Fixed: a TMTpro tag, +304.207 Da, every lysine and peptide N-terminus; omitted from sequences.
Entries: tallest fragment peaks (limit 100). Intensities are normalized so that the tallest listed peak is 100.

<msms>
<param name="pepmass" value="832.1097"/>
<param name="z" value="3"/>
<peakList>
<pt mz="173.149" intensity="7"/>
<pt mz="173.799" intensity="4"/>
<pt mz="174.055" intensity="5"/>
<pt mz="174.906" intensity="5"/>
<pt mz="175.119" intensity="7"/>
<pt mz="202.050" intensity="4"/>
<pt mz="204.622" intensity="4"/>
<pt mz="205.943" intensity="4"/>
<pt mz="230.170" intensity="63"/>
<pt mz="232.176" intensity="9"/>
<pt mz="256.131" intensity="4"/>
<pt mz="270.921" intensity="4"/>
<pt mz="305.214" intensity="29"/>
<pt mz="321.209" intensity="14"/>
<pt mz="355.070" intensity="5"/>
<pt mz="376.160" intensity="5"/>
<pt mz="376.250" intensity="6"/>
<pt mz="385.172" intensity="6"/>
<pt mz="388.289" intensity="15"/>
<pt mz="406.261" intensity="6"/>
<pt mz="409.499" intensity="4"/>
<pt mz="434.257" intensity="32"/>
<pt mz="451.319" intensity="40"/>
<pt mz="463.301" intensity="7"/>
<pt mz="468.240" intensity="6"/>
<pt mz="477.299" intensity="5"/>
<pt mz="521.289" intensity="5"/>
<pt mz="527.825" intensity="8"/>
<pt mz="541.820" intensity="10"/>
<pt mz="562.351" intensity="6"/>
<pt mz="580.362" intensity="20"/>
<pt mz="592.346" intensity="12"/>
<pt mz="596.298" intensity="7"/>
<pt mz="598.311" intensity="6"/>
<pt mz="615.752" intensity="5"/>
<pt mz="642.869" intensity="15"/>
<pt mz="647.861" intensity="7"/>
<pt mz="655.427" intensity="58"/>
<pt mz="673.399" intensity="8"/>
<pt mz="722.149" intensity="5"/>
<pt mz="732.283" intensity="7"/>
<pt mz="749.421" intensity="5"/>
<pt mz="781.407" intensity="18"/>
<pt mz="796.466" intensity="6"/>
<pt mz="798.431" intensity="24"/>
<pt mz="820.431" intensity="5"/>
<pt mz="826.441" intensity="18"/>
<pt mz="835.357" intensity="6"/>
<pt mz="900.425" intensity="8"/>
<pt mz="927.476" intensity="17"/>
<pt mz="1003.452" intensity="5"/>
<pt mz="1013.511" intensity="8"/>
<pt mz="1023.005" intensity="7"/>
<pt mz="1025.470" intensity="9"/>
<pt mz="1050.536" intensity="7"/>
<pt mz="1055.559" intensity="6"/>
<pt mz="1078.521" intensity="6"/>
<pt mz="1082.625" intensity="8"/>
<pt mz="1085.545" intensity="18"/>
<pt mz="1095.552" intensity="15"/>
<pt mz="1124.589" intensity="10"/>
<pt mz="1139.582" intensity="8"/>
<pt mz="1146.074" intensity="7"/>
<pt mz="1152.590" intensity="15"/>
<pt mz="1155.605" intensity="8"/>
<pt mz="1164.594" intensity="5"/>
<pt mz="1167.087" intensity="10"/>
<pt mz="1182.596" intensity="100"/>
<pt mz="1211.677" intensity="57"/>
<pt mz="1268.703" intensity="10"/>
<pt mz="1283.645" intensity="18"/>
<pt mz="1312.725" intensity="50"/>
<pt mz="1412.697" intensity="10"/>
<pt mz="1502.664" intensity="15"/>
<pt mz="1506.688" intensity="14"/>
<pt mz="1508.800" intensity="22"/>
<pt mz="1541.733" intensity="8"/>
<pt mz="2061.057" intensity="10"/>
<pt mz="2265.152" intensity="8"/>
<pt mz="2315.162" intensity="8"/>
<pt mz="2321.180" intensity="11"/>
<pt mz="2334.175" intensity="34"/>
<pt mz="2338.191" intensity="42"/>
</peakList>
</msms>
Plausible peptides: {"ESKEETPGTEW(+31.99)EK": "strong, 90%"}
Elemental formula: C90[13C]21H175N19[15N]6O38
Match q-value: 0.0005
Observed mass: 2493.307 Da
Residues the ladder does not order: G8-T9
Marked peaks:
* 1182.596 = y7
* 1211.677 = b5
* 1312.725 = b6
* 451.319 = y1
* 434.257 = b1
* 305.214 = cleaved tag
* 798.431 = y3
* 580.362 = y2
* 1085.545 = y6
* 826.441 = p-NH3^3
* 1283.645 = y8
* 781.407 = y3-NH3
* 927.476 = y4
* 1412.697 = y9
* 541.820 = b4^2
* 2061.057 = y12
* 1541.733 = y10
* 1082.625 = b4
* 647.861 = b6-H2O^2
* 732.283 = internal PGTEW(+31.99)E
* 562.351 = y2-H2O
* 406.261 = a1
* 385.172 = internal ETPG
* 1164.594 = y7-H2O
* 521.289 = b2
* 477.299 = b3^2
* 256.131 = internal TPG

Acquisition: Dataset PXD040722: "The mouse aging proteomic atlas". Species sampled: Mus musculus. The sample: strain: C57BL/6J; genotype: wild type; mixed in run: ages 6, 15, 24 and 30 months. The digesting enzyme was trypsin. MS/MS acquired on Orbitrap Fusion Lumos.